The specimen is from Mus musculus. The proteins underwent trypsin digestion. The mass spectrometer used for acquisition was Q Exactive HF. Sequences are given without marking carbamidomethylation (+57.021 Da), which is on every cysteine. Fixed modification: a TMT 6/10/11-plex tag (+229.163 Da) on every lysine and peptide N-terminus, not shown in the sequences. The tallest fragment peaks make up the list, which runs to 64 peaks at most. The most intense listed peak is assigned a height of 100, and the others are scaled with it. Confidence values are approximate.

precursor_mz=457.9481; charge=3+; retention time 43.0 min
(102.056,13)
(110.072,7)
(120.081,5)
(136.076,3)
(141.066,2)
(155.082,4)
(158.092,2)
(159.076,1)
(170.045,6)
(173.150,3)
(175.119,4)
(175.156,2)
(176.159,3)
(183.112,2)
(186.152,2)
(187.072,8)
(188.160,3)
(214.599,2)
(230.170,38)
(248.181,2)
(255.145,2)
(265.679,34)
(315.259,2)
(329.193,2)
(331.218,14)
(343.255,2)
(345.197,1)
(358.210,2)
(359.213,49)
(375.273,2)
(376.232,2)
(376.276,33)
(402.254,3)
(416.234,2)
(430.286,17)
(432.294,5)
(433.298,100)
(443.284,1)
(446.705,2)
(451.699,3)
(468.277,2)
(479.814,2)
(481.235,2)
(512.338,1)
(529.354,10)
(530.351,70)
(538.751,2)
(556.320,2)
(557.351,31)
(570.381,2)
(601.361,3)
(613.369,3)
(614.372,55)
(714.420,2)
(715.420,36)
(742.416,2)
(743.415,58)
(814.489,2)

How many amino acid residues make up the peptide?
9 residues in total.

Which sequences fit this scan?
EVVGEVPGK 0.99

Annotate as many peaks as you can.
y2 at 433.298, y3 at 530.351, b5 at 743.415, b4 at 614.372, b1 at 359.213, tag ion at 230.170, a5 at 715.420, y3^2 at 265.679, y1 at 376.276, b3 at 557.351, a2 at 430.286, a1 at 331.218, imm. E at 102.056, a3 at 529.354, internal GE at 187.072, internal PG at 155.082, y3-18 at 512.338, internal GE-28 at 159.076